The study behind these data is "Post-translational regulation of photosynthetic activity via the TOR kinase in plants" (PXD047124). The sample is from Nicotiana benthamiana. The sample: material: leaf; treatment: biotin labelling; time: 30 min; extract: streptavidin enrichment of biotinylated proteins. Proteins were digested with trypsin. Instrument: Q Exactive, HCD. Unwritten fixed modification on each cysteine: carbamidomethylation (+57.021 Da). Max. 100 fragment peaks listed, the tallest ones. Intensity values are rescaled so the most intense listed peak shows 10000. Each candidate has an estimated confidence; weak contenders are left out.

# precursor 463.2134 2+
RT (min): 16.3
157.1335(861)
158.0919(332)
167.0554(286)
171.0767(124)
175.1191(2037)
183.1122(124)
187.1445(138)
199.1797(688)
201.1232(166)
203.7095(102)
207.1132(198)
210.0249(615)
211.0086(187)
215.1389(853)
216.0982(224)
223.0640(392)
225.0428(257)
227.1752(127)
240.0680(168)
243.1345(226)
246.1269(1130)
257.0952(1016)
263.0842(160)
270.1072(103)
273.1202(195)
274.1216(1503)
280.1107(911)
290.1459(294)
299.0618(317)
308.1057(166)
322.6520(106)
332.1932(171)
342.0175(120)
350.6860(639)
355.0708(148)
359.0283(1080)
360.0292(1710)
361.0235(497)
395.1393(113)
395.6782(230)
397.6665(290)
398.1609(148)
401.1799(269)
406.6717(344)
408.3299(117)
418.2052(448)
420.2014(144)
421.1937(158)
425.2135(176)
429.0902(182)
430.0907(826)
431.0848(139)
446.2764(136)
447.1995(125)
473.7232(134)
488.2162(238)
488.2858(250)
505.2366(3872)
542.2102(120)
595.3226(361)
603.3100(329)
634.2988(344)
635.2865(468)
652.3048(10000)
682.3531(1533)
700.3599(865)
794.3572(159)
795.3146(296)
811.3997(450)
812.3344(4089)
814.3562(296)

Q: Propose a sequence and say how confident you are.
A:
1. LCFSQDR - very strong, 99%

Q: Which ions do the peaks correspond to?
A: y1-NH3 at 158.0919 | y1 at 175.1191 | internal-SQ at 216.0982 | a2 at 246.1269 | y2-NH3 at 273.1202 | b2 at 274.1216 | internal-CF-CO at 280.1107 | y2 at 290.1459 | internal-CF at 308.1057 | internal-CFS at 395.1393 | y6-H2O^2 at 397.6665 | y6-NH3^2 at 398.1609 | y3-NH3 at 401.1799 | y6^2 at 406.6717 | y3 at 418.2052 | b3 at 421.1937 | y4 at 505.2366 | y5-H2O at 634.2988 | y5 at 652.3048 | y6-NH3 at 795.3146 | y6 at 812.3344